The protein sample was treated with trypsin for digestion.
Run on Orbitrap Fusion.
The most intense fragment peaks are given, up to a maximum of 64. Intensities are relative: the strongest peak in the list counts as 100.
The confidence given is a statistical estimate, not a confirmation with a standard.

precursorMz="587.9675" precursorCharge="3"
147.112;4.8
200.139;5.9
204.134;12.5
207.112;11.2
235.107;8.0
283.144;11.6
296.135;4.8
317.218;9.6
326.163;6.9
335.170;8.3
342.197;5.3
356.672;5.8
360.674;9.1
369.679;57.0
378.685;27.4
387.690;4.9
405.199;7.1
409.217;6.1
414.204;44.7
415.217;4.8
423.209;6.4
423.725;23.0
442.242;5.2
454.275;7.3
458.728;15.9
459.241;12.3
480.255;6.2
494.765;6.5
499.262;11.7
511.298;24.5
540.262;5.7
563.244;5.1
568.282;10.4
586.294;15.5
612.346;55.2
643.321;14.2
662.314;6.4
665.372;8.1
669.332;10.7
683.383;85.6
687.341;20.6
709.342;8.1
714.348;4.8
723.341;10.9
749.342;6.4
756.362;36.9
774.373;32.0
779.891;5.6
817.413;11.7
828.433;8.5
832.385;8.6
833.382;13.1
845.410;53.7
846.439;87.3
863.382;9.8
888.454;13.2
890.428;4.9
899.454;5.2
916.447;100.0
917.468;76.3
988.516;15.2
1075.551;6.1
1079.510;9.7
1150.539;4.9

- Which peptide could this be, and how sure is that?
  RGDIGSTSAAYATGHLGK, probability 0.99

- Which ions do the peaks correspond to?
  147.112,y1
204.134,y2
207.112,internal AY-CO
235.107,internal AY
296.135,internal TGH
317.218,y3
335.170,b7-H2O++
342.197,y7++
378.685,b8-H2O++
387.690,b8++
409.217,internal TGHL
414.204,b9-H2O++
415.217,y8-NH3++
423.209,b9++
423.725,y8++
442.242,b4
454.275,y4
458.728,b10++
459.241,y9++
494.765,y10++
499.262,b5
511.298,y5
540.262,b11++
568.282,b6-H2O
586.294,b6
612.346,y6
665.372,y7-H2O
669.332,b7-H2O
683.383,y7
687.341,b7
723.341,b15++
756.362,b8-H2O
774.373,b8
779.891,b16++
817.413,a9
828.433,y8-H2O
845.410,b9
846.439,y8
888.454,a10
916.447,b10
988.516,y10
1075.551,y11
1079.510,b11
1150.539,b12